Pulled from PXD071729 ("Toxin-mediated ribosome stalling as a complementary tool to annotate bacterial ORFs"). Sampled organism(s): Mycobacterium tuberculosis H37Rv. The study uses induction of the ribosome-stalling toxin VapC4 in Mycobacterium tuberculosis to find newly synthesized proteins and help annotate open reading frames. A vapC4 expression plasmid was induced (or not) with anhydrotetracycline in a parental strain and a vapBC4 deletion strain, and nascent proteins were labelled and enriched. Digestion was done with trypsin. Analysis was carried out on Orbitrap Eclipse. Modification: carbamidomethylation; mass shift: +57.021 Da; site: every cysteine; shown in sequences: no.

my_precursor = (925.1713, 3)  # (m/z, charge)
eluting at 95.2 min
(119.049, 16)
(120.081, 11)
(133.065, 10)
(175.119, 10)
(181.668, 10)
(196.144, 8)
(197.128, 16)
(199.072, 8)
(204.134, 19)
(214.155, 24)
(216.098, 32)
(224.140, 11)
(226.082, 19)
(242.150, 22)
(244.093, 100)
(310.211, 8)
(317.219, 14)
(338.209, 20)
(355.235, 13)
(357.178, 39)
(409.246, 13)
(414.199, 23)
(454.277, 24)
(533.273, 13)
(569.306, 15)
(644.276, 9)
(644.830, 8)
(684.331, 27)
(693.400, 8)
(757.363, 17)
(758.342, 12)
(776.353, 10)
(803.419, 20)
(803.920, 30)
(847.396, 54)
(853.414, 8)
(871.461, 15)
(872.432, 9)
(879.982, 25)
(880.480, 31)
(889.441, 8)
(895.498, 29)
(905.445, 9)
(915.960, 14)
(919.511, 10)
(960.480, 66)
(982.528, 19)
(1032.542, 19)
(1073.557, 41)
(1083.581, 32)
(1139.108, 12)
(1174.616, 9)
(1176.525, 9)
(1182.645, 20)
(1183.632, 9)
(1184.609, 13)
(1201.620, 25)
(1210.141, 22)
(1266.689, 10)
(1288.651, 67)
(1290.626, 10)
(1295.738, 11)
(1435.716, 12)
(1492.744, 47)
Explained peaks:
* 120.081 = Imm-F
* 175.119 = y1
* 214.155 = a2
* 224.140 = b2-H2O
* 242.150 = b2
* 338.209 = b3-NH3
* 355.235 = b3
* 409.246 = b4-NH3
* 693.400 = b7-NH3
* 871.461 = y16-NH3(2+)
* 879.982 = y16(2+)
* 880.480 = y16(2+)+i
* 895.498 = y8
* 919.511 = prec-NH3(3+)
* 982.528 = y9
* 1032.542 = y19(2+)
* 1073.557 = y20-NH3(2+)
* 1083.581 = y10
* 1139.108 = y21(2+)
* 1174.616 = y22(2+)
* 1182.645 = y11
* 1201.620 = y23-NH3(2+)
* 1210.141 = y23(2+)
* 1266.689 = y24(2+)
* 1295.738 = y12
Sequences that fit:
- QLIAANVSAFPHTQLVTSPANPEIVR (90%)
Elemental formula: C124H201N35O37
Monoisotopic mass: 2772.4923 Da
Mass error: -0.1 ppm
Intensity explained: 35%
Cleavages seen: 12 of 25
Neutral mass: 2772.492 Da
Looks chimeric with: NEIGFSQLLYDDHIGK, 2+, precursor 924.96. Ions: y2 204.134, b2 244.093, y3 317.219, b3 357.178, b4 414.199, y4 454.277, y5 569.306, y6 684.331, b7 776.353, y7 847.396, b8 889.441, y8 960.480, y11 1288.651, y12 1435.716, y13 1492.744